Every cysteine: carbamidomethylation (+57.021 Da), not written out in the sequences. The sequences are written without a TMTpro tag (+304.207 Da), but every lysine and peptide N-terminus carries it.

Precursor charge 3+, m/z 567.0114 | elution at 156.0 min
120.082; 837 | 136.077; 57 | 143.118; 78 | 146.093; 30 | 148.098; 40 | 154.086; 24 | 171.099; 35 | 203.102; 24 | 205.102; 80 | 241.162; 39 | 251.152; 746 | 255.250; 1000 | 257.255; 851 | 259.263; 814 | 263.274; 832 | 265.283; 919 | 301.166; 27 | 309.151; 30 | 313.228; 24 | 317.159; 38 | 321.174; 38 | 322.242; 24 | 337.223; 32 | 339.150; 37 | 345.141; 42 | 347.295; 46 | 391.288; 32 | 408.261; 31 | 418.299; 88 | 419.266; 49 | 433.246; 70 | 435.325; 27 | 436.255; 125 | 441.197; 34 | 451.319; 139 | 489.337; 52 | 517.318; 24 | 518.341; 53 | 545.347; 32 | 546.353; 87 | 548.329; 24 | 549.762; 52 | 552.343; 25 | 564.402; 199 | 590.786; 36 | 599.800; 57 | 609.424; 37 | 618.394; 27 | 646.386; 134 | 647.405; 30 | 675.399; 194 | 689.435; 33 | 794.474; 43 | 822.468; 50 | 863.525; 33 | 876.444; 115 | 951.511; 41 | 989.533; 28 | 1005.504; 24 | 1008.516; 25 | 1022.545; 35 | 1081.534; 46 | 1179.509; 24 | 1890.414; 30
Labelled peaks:
451.319	y1 +K
564.402	y2 +L
418.299	b1 +I
546.353	b2 +Q
675.399	b3 +E
822.468	b4 +F
951.511	b5 +E
1022.545	b6 +A
647.405	a3
794.474	a4
120.082	imm F
First choice: IQEFEALLK
Confidence: confident
Lower-ranked matches: nothing close
Elemental formula: C67[13C]14H133N13[15N]4O21; Precursor mass error: -5.3 ppm; Backbone bonds with an ion: 8 of 8; Measured neutral mass: 1698.012 Da

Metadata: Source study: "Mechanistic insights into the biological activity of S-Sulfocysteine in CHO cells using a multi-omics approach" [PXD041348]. Sample origin: Cricetulus griseus. Digested with trypsin. The mass spectrometer was timsTOF Pro.